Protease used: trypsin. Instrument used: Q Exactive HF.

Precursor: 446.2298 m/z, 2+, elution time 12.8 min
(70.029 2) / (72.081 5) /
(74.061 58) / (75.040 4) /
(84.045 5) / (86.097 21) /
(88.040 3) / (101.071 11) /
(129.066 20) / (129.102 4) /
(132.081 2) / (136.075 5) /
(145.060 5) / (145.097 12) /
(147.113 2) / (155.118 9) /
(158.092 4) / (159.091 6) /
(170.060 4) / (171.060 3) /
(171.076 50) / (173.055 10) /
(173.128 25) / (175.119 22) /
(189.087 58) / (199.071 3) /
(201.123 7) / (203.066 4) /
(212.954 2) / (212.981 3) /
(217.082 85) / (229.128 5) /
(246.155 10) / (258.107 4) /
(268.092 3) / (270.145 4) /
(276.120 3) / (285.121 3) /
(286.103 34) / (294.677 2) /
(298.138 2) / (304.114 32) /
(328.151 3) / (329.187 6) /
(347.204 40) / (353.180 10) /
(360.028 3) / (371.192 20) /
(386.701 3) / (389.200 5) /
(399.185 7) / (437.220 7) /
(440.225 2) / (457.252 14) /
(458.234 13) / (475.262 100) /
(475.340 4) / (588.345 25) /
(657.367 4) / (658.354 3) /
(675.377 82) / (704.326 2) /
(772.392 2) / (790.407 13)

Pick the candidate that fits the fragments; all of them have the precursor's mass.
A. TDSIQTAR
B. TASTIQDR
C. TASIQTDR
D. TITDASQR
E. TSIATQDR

TDSIQTAR, listed as A.

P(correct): 99%
Peaks accounted for:
175.119	y1
246.155	y2
347.204	y3
475.262	y4
588.345	y5
294.677	y5^2+
675.377	y6
790.407	y7
217.082	b2
304.114	b3
158.092	y1-17
229.128	y2-17
457.252	y4-18
458.234	y4-17
657.367	y6-18
658.354	y6-17
772.392	y7-18
386.701	y7-18^2+
199.071	b2-18
286.103	b3-18
399.185	b4-18
74.061	a1
189.087	a2
276.120	a3
437.220	precursor-18^2+
173.128	int(SI-28)
201.123	int(SI)
203.066	int(DS)
84.045	immonium Q-17
86.097	immonium L/I
88.040	immonium D
101.071	immonium Q